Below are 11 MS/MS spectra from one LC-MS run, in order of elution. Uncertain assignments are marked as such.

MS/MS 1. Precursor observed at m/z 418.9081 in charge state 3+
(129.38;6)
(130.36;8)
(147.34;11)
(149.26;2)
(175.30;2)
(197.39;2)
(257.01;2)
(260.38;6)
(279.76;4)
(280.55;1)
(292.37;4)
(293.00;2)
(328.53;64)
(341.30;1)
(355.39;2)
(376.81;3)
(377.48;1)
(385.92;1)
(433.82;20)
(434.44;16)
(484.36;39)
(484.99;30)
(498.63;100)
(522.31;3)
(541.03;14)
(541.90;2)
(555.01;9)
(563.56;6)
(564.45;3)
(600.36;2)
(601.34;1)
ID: (pyro)-QFQVLDAPLLK
Confidence in the match: toss-up, 40%
Also possible: another sequence or form - toss-up, 60%
Fragment matches: 147.34 y1, 260.38 y2, 328.53 y6++, 355.39 y3-H2O, 498.63 b9++, 555.01 b10++, 563.56 y10-H2O++

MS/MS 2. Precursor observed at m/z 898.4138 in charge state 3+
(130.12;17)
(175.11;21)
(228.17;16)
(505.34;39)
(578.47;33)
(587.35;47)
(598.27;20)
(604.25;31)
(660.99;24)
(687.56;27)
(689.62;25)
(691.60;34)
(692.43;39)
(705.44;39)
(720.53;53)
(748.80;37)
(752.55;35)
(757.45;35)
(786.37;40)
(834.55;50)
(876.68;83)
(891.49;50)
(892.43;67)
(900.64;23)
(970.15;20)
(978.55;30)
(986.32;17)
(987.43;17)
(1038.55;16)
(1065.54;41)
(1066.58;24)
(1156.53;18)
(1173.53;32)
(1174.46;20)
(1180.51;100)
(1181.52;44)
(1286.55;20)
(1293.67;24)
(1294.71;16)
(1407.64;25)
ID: QTSNRSEPSGEINIDSSGETVGSGER
Confidence in the match: near certain, 99%
Fragment matches: 175.11 y1, 505.34 y5, 587.35 b5, 604.25 y6, 705.44 y7, 757.45 b14++, 786.37 b7-NH3, 834.55 y8, 891.49 y9, 892.43 prec-H2O+++, 900.64 b8, 978.55 y10, 986.32 b19-H2O++ or b19-NH3++, 987.43 b9, 1065.54 y11, 1066.58 y11 isotope, 1156.53 b11-NH3, 1173.53 b11, 1174.46 b11 isotope, 1180.51 y12, 1181.52 y12 isotope, 1286.55 b12, 1293.67 y13, 1294.71 y13 isotope, 1407.64 y14

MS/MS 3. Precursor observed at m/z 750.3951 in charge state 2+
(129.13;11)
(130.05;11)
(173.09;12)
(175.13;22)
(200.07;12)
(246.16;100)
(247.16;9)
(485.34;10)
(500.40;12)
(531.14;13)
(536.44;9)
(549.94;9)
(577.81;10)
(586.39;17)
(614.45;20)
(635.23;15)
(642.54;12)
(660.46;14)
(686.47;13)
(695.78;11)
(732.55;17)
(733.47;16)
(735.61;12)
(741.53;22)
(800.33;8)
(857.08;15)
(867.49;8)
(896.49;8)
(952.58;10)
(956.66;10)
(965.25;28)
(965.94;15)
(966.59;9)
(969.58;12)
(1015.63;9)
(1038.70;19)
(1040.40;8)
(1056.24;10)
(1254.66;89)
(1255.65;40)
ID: AQERELLEAVDAR
Confidence in the match: near certain, 99%
Fragment matches: 175.13 y1, 200.07 b2, 246.16 y2, 485.34 b4, 531.14 y5, 586.39 a5 or y10++, 614.45 b5, 660.46 y6, 741.53 prec-H2O++, 952.58 b8-NH3, 969.58 b8, 1015.63 y9, 1040.40 b9, 1254.66 b11, 1255.65 b11 isotope

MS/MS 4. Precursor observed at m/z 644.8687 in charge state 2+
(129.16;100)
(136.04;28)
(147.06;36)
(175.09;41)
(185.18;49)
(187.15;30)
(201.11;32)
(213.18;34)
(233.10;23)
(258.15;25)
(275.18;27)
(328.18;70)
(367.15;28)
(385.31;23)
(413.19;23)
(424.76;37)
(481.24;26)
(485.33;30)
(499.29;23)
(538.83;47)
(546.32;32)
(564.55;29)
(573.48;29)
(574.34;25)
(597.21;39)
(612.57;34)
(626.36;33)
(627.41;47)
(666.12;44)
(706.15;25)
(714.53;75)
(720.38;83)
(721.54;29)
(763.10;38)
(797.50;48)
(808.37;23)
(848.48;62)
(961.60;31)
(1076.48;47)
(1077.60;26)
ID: VLDLQQIKGM(ox)K
Confidence in the match: near certain, 99%
Fragment matches: 129.16 y1-H2O, 147.06 y1, 185.18 a2, 213.18 b2, 328.18 b3, 413.19 a4, 424.76 y7++, 481.24 y8++, 538.83 y9++, 720.38 y6, 721.54 y6 isotope, 848.48 y7, 961.60 y8, 1076.48 y9, 1077.60 y9 isotope

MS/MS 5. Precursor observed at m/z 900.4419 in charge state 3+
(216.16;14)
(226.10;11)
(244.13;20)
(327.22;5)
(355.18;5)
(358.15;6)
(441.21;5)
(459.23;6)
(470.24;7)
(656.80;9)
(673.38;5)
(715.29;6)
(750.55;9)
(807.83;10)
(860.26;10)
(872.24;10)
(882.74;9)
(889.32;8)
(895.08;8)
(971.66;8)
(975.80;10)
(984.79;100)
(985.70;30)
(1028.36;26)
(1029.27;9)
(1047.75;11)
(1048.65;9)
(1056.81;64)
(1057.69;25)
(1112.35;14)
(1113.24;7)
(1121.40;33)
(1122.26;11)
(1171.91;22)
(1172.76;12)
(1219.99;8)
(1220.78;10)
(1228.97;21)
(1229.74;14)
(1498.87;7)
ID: NENTEGSPQEDGVELEGLKQRLEK
Confidence in the match: very likely, 90%
Fragment matches: 216.16 a2, 226.10 b2-H2O, 244.13 b2, 358.15 b3, 441.21 b4-H2O, 459.23 b4, 656.80 y17+++, 673.38 y5, 715.29 b7-NH3, 807.83 y14++, 872.24 y15++, 971.66 y8, 975.80 y17-H2O++, 984.79 y17++, 1028.36 y18++, 1047.75 y19-H2O++, 1056.81 y19++, 1112.35 y20-H2O++, 1121.40 y20++, 1171.91 y21++, 1228.97 y22++, 1498.87 y13

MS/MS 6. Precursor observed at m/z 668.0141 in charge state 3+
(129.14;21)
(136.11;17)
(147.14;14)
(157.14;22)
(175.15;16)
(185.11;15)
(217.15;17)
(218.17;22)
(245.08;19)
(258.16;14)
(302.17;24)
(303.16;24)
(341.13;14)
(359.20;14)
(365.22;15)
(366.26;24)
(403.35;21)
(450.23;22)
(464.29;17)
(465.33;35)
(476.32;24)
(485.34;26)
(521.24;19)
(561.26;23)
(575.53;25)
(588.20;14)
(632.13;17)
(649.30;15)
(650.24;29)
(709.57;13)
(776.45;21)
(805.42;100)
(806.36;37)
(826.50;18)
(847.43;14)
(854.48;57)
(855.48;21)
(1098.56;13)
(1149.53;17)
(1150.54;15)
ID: QSTRAPAAAPFVPFSGGGQR
Confidence in the match: very likely, 90%
Fragment matches: 157.14 y1-H2O, 175.15 y1, 403.35 y8++, 476.32 b10++, 561.26 y6, 805.42 y8, 806.36 y8 isotope, 826.50 a9, 854.48 b9, 855.48 b9 isotope, 1098.56 b11

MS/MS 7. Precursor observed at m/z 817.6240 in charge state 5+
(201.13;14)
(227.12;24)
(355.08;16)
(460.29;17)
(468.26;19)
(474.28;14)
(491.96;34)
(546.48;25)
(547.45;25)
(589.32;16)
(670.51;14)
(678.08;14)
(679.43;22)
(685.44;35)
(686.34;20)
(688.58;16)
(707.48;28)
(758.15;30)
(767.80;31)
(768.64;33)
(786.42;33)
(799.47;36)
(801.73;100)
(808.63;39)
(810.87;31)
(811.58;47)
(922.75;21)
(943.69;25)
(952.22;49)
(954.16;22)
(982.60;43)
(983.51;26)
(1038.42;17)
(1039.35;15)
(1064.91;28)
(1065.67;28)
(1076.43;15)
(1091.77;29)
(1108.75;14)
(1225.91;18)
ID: SRTNM(ox)SSVKTPETVVPTAPELQISTSTDQPVTPKPTSR
Confidence in the match: very likely, 90%
Fragment matches: 227.12 b2-NH3, 460.29 y4, 491.96 y9++, 589.32 b5-NH3, 685.44 y6, 686.34 y6 isotope, 707.48 y13++, 758.15 y14++, 767.80 b14++, 786.42 y7, 801.73 y15++, 952.22 b18++, 954.16 b27+++, 982.60 y9, 983.51 y9 isotope, 1064.91 b20++, 1091.77 y20++, 1108.75 b10, 1225.91 y11 or y23++

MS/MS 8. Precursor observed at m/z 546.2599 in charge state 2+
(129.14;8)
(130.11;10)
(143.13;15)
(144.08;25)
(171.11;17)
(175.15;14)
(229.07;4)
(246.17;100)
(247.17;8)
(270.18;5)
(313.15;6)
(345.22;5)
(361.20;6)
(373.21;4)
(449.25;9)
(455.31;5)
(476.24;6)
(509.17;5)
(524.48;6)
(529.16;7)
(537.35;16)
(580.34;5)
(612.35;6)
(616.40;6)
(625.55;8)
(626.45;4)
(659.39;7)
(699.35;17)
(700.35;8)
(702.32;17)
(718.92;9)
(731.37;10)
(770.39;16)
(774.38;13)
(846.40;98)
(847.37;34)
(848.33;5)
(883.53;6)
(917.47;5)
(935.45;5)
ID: SGTDAPTTWR
Confidence in the match: very likely, 95%
Fragment matches: 175.15 y1, 229.07 b3-NH3, 246.17 b3, 529.16 b6, 537.35 prec-H2O++, 612.35 b7-H2O, 731.37 y6 or b8, 846.40 y7, 847.37 y7 isotope, 917.47 b9

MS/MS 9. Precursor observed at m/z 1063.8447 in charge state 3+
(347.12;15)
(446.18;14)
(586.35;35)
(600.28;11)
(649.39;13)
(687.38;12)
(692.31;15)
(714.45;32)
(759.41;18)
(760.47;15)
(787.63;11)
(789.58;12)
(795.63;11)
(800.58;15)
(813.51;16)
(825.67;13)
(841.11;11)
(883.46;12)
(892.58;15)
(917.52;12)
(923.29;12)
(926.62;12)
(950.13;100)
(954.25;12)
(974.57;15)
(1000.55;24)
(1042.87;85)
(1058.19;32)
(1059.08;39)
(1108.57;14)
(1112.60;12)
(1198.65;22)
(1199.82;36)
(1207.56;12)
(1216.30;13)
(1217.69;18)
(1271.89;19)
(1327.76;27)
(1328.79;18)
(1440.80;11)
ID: GIFLGDQWRDSAWGTSDHSVSQPIM(ox)VQR
Confidence in the match: toss-up, 60%
Also possible: another sequence or form - toss-up, 40%
Fragment matches: 649.39 y11++, 714.45 b7-NH3, 759.41 y6, 795.63 b14++, 917.52 b8, 974.57 y8, 1058.19 prec-H2O+++, 1059.08 y19++ or b19++, 1108.57 b20++, 1216.30 b22++

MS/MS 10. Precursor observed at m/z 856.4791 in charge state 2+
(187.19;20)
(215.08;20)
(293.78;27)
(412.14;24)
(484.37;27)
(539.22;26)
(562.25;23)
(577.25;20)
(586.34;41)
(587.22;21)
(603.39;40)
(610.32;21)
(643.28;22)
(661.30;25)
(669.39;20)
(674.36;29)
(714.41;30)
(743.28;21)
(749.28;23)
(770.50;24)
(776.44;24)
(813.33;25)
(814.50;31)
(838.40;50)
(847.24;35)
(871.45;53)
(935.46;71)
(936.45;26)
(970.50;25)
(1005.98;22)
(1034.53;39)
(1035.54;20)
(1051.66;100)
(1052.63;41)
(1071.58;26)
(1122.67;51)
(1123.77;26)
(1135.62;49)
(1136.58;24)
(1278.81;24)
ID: SGAAFGVAPALPGQVTIR
Confidence in the match: likely, 70%
Also possible: another sequence or form - long shot, 30%
Fragment matches: 562.25 a7 or y11++, 643.28 b8-H2O, 661.30 b8, 749.28 y15++, 770.50 y7, 813.33 y17++, 847.24 prec-H2O++, 1051.66 y10, 1052.63 y10 isotope, 1122.67 y11, 1123.77 y11 isotope, 1278.81 y13

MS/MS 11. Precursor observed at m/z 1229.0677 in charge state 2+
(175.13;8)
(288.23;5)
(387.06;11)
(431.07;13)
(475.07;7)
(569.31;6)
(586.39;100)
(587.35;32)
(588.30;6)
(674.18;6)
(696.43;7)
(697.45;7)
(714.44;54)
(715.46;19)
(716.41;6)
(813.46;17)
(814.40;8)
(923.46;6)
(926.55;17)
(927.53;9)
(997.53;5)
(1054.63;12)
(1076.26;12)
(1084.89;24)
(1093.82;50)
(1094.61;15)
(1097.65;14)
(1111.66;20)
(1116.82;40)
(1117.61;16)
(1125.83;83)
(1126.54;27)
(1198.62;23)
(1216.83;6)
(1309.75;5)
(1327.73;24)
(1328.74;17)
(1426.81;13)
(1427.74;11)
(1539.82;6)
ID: unassigned

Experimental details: Organism(s): Homo sapiens. Recorded for this sample: strain: HEK293T; material: cells; extract: GFP-Trap immunoprecipitate, on-bead tryptic digest. Enzyme: trypsin. Setup: Orbitrap Fusion, HCD. Fragment masses are of low resolution, good to about 0.5 m/z.